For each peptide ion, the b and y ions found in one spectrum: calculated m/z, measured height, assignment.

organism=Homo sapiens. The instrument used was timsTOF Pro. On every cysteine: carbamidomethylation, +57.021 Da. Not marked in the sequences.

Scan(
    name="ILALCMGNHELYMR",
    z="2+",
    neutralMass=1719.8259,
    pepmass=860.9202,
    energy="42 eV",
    mz=[227.175, 298.213, 469.223, 571.327, 582.307, 702.368, 711.349, 759.389, 848.408, 873.432, 962.451, 1010.491, 1019.473, 1150.513, 1252.618, 1310.544, 1607.749],
    intensity=[66, 100, 30, 31, 81, 11, 89, 72, 59, 15, 58, 22, 47, 23, 32, 57, 10],
    ion=["b2", "b3", "y3", "b5", "y4", "b6", "y5", "b7", "y6", "b8", "y7", "b9", "y8", "y9", "b11", "y10", "y13"]
)

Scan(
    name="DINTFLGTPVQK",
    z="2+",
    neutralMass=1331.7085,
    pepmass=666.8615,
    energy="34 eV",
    mz=[229.118, 275.171, 343.161, 374.240, 444.209, 471.293, 572.340, 591.277, 629.362, 742.446, 862.430, 889.514, 990.562, 1058.552, 1104.605],
    intensity=[31, 100, 23, 56, 60, 73, 36, 22, 62, 79, 20, 60, 27, 51, 56],
    ion=["b2", "y2", "b3", "y3", "b4", "y4", "y5", "b5", "y6", "y7", "b8", "y8", "y9", "b10", "y10"]
)

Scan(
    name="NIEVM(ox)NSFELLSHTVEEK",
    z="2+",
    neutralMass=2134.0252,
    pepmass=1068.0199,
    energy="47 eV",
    mz=[228.134, 276.155, 357.177, 456.245, 504.266, 603.281, 605.314, 717.324, 742.373, 804.356, 829.405, 942.489, 1055.573, 1080.467, 1184.616, 1193.551, 1530.726, 1532.759],
    intensity=[48, 17, 48, 95, 51, 100, 19, 12, 41, 38, 43, 48, 27, 18, 46, 9, 37, 8],
    ion=["b2", "y2", "b3", "b4", "y4", "b5", "y5", "b6", "y6", "b7", "y7", "y8", "y9", "b9", "y10", "b10", "b13", "y13"]
)

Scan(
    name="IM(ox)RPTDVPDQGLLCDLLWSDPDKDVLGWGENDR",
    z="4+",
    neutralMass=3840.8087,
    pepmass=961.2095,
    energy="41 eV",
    mz=[365.681, 388.670, 404.189, 415.215, 417.180, 417.228, 463.742, 473.723, 521.255, 523.257, 533.231, 585.285, 590.253, 613.795, 615.328, 670.337, 702.331, 726.879, 730.355, 750.857, 776.332, 808.371, 829.424, 833.354, 851.887, 864.408, 920.950, 926.476, 944.927, 946.438, 977.492, 1001.469, 1041.503, 1045.506, 1058.011, 1070.532, 1115.524, 1160.533, 1169.562, 1195.540, 1226.583, 1252.082, 1288.628, 1308.624, 1337.134, 1339.667, 1399.162, 1401.164, 1448.696, 1458.677, 1533.749, 1702.767],
    intensity=[39, 25, 29, 32, 33, 14, 57, 5, 31, 48, 39, 35, 55, 100, 25, 75, 22, 25, 76, 24, 33, 26, 55, 31, 53, 37, 42, 25, 38, 45, 35, 19, 28, 34, 42, 20, 48, 10, 5, 28, 10, 33, 6, 29, 28, 5, 28, 23, 21, 11, 15, 31],
    ion=["b6++", "y6++", "y3", "b7++", "y7++", "b3", "b8++", "y8++", "b9++", "y9++", "y4", "b10++", "y5", "b11++", "b5", "b12++", "y12++", "b13++", "b6", "y13++", "y6", "y14++", "b7", "y7", "y15++", "b15++", "b16++", "b8", "y16++", "y8", "b17++", "y17++", "b9", "y9", "y18++", "b18++", "y19++", "y10", "b10", "y20++", "b11", "y21++", "y11", "y22++", "y23++", "b12", "b24++", "y24++", "b25++", "y25++", "b27++", "y15"]
)